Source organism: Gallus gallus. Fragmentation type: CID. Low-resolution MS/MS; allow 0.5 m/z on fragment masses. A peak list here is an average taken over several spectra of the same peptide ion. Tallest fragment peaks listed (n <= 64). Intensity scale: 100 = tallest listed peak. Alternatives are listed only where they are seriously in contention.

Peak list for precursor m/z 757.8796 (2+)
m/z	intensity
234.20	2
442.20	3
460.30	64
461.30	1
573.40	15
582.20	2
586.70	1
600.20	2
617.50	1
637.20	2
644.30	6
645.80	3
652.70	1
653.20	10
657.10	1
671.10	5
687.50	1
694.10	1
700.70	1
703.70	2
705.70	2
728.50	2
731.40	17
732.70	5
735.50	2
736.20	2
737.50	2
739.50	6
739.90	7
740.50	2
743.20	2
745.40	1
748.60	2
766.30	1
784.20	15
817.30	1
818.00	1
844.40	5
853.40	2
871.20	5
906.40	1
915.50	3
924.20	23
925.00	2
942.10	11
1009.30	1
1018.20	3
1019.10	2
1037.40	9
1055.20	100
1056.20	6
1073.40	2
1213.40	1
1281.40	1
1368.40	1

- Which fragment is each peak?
  234.20 y(2) | 460.30 y(4) | 573.40 y(5) | 644.30 y(6) | 731.40 y(7) | 844.40 y(8) | 915.50 y(9) | 645.80 y(13)++ | 600.20 b(6) | 671.10 b(7) | 784.20 b(8) | 871.20 b(9) | 942.10 b(10) | 1055.20 b(11) | 582.20 b(6)-H2O | 653.20 b(7)-H2O | 924.20 b(10)-H2O | 1037.40 b(11)-H2O | 461.30 y(4) M+1 | 1056.20 b(11) M+1

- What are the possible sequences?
  - Q[-17.0265]LGC[+57.0215]GTALSALPESK	secure, 99%

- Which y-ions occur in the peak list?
  y2, y4, y5, y6, y7, y8, y9 and y13.